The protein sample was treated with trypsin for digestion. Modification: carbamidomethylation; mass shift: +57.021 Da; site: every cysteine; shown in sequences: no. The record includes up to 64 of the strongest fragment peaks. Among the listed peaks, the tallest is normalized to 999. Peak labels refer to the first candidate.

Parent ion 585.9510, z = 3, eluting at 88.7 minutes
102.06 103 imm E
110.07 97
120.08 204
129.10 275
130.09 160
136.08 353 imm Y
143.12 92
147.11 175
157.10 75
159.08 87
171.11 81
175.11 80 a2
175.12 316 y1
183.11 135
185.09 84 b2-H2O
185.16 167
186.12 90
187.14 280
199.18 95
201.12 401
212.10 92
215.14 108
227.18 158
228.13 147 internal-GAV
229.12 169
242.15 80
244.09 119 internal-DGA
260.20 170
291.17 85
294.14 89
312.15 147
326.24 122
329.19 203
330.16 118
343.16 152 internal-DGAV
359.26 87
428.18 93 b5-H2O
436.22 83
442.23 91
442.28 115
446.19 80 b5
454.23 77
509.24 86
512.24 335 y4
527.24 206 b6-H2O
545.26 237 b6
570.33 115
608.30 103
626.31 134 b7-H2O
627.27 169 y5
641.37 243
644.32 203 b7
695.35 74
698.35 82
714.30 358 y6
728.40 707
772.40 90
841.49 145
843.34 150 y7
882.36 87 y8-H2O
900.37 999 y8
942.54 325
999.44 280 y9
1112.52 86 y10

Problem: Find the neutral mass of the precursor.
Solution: The m/z less the proton mass (1.00728), all multiplied by 3, is 1754.831 Da.

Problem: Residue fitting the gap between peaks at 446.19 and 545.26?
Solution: Here the gap is 99.07, a match for valine (V) with its residue mass of 99.07.

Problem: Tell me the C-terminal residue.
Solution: Arginine, symbol R.

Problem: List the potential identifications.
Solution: TTDGAVVIVGESDSYSR
Confidence: very strong

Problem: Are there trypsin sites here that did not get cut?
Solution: Missed cleavages: none.